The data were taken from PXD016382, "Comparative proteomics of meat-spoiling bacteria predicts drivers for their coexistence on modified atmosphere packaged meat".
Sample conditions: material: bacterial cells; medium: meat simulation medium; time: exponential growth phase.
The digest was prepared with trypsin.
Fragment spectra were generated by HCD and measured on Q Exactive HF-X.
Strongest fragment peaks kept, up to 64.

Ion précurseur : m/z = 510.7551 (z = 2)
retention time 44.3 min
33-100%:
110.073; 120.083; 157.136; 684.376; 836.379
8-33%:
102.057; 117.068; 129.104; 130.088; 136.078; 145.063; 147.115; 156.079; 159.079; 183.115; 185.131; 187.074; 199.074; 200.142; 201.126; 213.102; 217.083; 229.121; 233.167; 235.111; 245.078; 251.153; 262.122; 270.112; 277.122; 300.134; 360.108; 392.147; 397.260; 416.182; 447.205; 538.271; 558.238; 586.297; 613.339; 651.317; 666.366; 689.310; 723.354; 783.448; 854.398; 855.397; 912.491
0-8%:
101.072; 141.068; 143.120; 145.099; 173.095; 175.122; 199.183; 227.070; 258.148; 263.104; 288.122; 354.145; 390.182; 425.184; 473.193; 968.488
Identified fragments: 101.072 -> immonium Q, 110.073 -> immonium H, 120.083 -> immonium F, 156.079 -> y1, 157.136 -> a2, 185.131 -> b2, 213.102 -> y2, 300.134 -> y3, 390.182 -> int FNQ, 447.205 -> y4, 558.238 -> y5-NH3, 689.310 -> y6, 836.379 -> y7
Candidate peptides: {"AIFNQFSGH": "99%"}
Modifications: none
Theoretical neutral mass: 1019.4825 Da
Mass error: +12.9 ppm
Explained intensity: 39%
Bonds covered: 6 of 8
Protein: Uridine kinase (udk, A0AAW9JTT2)
Cleavage: one end was not made by the enzyme